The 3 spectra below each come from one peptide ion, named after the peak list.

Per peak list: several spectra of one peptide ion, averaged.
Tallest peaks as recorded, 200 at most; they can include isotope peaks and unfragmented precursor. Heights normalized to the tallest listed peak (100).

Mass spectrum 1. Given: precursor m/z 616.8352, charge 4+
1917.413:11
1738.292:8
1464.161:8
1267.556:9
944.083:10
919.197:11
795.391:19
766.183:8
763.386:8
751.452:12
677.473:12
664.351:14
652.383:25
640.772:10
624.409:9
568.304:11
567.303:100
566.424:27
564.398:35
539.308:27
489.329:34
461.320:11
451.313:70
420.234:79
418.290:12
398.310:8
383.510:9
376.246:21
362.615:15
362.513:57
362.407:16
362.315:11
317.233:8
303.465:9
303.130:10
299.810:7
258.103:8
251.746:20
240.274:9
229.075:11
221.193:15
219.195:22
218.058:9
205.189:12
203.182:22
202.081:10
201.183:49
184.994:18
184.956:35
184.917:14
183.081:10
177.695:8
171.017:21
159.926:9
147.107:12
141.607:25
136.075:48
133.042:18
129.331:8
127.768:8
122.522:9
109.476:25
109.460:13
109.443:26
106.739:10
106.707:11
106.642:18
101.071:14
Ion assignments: 101.07: Q immonium | 133.04: C(cam) immonium | 303.13: internal-SNT | 420.23: b1 | 451.31: y1 | 539.31: a2 | 564.40: y2 | 567.30: b2 | 568.30: b2 13C | 664.35: b3 | 677.47: y3 | 795.39: b4
Call: (itraq8)-DFPMC(cam)GFSNTVVQILK(itraq8) (0.90)
Mods: an iTRAQ 8-plex tag on the N-terminus, carbamidomethylation on C5 and an iTRAQ 8-plex tag on K16 | Molecular formula: C97[13C]14H178N26[15N]2O30S2 | Residues whose order the peaks leave open: C5-Q13

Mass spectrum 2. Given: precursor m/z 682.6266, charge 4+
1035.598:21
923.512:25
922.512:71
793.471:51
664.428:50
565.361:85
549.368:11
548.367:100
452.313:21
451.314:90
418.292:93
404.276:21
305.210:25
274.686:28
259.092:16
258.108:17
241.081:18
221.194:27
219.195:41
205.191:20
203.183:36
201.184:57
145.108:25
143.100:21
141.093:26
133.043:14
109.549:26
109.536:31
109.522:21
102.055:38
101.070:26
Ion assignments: 101.07: Q immonium | 102.06: E immonium | 133.04: C(cam) immonium | 241.08: internal-EE-18 | 258.11: internal-QE | 259.09: internal-EE | 274.69: y2^2 | 305.21: intact tag | 418.29: b1 | 451.31: y1 | 452.31: y1 13C | 548.37: y2 | 549.37: y2 13C | 565.36: b2 | 664.43: b3 | 793.47: b4 | 922.51: b5 | 923.51: b5 13C | 1035.60: b6
Call: (itraq8)-IFVEELGAQESALLNC(cam)TPK(itraq8) (0.90)
Mods: an iTRAQ 8-plex tag on the N-terminus, carbamidomethylation on C16 and an iTRAQ 8-plex tag on K19 | Molecular formula: C107[13C]14H199N29[15N]2O37S | Residues whose order the peaks leave open: G7-T17

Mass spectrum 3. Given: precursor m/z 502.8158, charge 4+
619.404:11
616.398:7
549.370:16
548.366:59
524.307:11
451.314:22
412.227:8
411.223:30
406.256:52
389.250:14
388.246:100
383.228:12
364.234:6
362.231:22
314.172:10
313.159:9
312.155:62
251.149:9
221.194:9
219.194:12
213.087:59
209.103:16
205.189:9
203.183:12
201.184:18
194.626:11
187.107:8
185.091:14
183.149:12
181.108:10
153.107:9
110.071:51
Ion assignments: 110.07: H immonium | 312.16: internal-PDV | 313.16: internal-PDV 13C | 314.17: internal-DVV | 364.23: internal-IIH | 406.26: b1 | 411.22: internal-PDVV | 412.23: internal-PDVV 13C | 451.31: y1 | 524.31: internal-PDVVI | 548.37: y2 | 549.37: y2 13C | 616.40: b3 | 619.40: y3
Call: (itraq8)-TPLPDVVIIHAPK(itraq8) (0.90)
Mods: an iTRAQ 8-plex tag on the N-terminus and an iTRAQ 8-plex tag on K13 | Molecular formula: C80[13C]14H158N22[15N]2O23 | Residues whose order the peaks leave open: P2-L3, P4-H10

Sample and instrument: The biological material was derived from Arabidopsis thaliana. Fragmentation mode: HCD.